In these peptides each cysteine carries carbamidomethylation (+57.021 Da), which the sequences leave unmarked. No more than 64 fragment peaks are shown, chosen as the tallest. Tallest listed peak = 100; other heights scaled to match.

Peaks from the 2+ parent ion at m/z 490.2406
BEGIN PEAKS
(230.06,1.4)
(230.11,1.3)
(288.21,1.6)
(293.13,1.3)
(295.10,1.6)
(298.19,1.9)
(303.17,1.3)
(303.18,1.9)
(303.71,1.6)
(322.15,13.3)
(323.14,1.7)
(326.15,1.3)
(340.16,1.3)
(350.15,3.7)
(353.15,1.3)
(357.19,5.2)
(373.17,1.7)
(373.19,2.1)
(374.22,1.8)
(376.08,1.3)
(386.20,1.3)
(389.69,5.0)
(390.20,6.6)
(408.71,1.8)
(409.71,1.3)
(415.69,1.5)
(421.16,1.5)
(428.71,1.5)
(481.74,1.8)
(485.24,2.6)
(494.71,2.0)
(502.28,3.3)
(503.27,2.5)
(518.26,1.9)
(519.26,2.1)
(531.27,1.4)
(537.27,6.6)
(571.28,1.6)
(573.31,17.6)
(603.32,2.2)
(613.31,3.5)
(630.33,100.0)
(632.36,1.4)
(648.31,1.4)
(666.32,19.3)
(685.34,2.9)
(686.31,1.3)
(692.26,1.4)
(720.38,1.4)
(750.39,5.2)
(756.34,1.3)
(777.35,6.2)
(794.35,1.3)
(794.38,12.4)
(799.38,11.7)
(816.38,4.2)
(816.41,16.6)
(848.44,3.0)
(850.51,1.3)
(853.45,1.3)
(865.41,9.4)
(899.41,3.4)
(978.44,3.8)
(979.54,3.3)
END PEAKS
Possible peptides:
1. YWGAQAQR | 99%
Mods: none
Chemical formula: C44H62N14O12
Monoisotopic mass: 978.4672 Da
Precursor error: -0.5 ppm
Explained intensity: 55%
From protein: Fumarate hydratase class II (fumC, Q9A6I5)
Taxon: Caulobacter vibrioides
Observed mass: 978.467 Da
Peak assignments:
BEGIN PEAKS
(230.06,1.4) ?
(230.11,1.3) ?
(288.21,1.6) ?
(293.13,1.3) ?
(295.10,1.6) ?
(298.19,1.9) ?
(303.17,1.3) ?
(303.18,1.9) y2
(303.71,1.6) ?
(322.15,13.3) a2
(323.14,1.7) ?
(326.15,1.3) ?
(340.16,1.3) ?
(350.15,3.7) b2
(353.15,1.3) ?
(357.19,5.2) y3-NH3
(373.17,1.7) ?
(373.19,2.1) ?
(374.22,1.8) y3
(376.08,1.3) ?
(386.20,1.3) ?
(389.69,5.0) ?
(390.20,6.6) ?
(408.71,1.8) y7²⁺
(409.71,1.3) ?
(415.69,1.5) ?
(421.16,1.5) ?
(428.71,1.5) ?
(481.74,1.8) ?
(485.24,2.6) y4-NH3
(494.71,2.0) ?
(502.28,3.3) y4
(503.27,2.5) ?
(518.26,1.9) ?
(519.26,2.1) ?
(531.27,1.4) ?
(537.27,6.6) ?
(571.28,1.6) ?
(573.31,17.6) y5
(603.32,2.2) ?
(613.31,3.5) y6-NH3
(630.33,100.0) y6
(632.36,1.4) ?
(648.31,1.4) ?
(666.32,19.3) ?
(685.34,2.9) ?
(686.31,1.3) ?
(692.26,1.4) ?
(720.38,1.4) ?
(750.39,5.2) ?
(756.34,1.3) ?
(777.35,6.2) ?
(794.35,1.3) ?
(794.38,12.4) ?
(799.38,11.7) y7-NH3
(816.38,4.2) ?
(816.41,16.6) y7
(848.44,3.0) ?
(850.51,1.3) ?
(853.45,1.3) ?
(865.41,9.4) ?
(899.41,3.4) ?
(978.44,3.8) ?
(979.54,3.3) ?
END PEAKS
Further peaks fit a co-eluting peptide: LAQEFSQR, charge 2, m/z 489.75; its peaks: 537.27 y4 | 666.32 y5 | 794.38 y6 | 865.41 y7

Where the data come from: Taxon: Caulobacter vibrioides NA1000. Sample details: strain: NA1000; material: whole cells. The sample was digested using trypsin. Mass spectrometer used: timsTOF Pro.